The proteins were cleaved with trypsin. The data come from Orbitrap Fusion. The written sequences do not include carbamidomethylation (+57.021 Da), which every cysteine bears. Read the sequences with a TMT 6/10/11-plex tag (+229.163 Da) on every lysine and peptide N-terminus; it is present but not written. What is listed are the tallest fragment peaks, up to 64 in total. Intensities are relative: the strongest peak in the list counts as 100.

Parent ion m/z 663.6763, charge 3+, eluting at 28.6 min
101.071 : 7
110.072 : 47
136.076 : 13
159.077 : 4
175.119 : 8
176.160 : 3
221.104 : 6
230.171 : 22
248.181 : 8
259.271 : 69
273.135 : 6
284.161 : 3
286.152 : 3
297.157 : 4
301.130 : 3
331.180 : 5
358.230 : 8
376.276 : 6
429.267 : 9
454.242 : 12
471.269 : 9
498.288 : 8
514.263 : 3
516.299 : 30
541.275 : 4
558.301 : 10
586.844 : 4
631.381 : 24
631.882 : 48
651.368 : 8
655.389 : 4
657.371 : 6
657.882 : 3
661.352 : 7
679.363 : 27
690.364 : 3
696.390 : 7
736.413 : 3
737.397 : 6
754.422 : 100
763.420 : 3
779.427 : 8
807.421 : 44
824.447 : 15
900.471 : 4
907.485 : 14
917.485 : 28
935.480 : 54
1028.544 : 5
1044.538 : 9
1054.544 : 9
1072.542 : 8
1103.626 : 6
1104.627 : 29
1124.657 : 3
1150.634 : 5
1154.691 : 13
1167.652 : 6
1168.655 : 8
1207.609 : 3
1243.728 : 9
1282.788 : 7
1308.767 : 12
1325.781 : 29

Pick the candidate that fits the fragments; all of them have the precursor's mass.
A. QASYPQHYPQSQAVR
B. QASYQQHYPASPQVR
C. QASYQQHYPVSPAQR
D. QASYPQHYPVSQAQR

Candidate C.

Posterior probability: 99%
Fragment ions:
y1: 175.119
y4: 471.269
y5: 558.301
y6: 657.371
y7: 754.422
y8: 917.485
y9: 1054.544
b1: 358.230
b2: 429.267
b3: 516.299
b4: 679.363
b5: 807.421
b6: 935.480
b7: 1072.542
y2-NH3: 286.152
y4-NH3: 454.242
y5-NH3: 541.275
y7-H2O: 736.413
y7-NH3: 737.397
b3-H2O: 498.288
b4-H2O: 661.352
a4: 651.368
a5: 779.427
a6: 907.485
a7: 1044.538
int AS: 159.077
int HY-CO: 273.135
int PVS: 284.161
int PAQ: 297.157
int HY: 301.130
imm. Q: 101.071
imm. H: 110.072
imm. Y: 136.076
cleaved tag: 230.171